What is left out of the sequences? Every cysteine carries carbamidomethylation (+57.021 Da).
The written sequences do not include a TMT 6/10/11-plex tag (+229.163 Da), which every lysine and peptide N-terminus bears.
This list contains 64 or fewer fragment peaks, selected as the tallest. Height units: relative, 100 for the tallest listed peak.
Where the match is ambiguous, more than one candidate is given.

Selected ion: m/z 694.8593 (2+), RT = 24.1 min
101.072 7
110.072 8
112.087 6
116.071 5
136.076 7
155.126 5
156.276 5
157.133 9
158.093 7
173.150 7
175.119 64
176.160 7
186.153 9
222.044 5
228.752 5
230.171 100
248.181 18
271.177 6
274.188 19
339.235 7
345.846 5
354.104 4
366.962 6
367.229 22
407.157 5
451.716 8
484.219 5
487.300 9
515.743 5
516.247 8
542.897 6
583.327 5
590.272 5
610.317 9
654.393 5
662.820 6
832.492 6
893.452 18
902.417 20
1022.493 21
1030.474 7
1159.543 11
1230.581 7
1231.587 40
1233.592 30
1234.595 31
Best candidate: HENYEQALR
Confidence: 99%
Next best: nothing close
Modifications: only the fixed ones; Elemental formula: C57[13C]4H94N17[15N]O19; Calculated mass: 1387.7047 Da; Precursor mass error: -0.5 ppm; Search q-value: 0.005; Source protein: Pre-mRNA-splicing factor SYF1 (XAB2, A0A669C9Q9); Species: Oreochromis niloticus; Order not shown by the fragments: Y4-E5, A7-L8
Assignments:
y1 175.119
y4 487.300
y7 893.452
y8 1022.493
b1 367.229
b3 610.317
b5 902.417
b5++ 451.716
b6 1030.474
b6++ 515.743
y1-NH3 158.093
y2-NH3 271.177
a1 339.235
int ENY 407.157
immonium Q 101.072
immonium H 110.072
immonium R-NH3 112.087
immonium Y 136.076
cleaved tag 230.171

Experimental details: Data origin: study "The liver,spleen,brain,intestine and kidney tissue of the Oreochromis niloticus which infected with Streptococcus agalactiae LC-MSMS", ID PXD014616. This one is from Oreochromis niloticus niloticus. Conditions of this sample: fraction: 5. enzyme=trypsin. The instrument was Q Exactive, and the fragmentation method was HCD.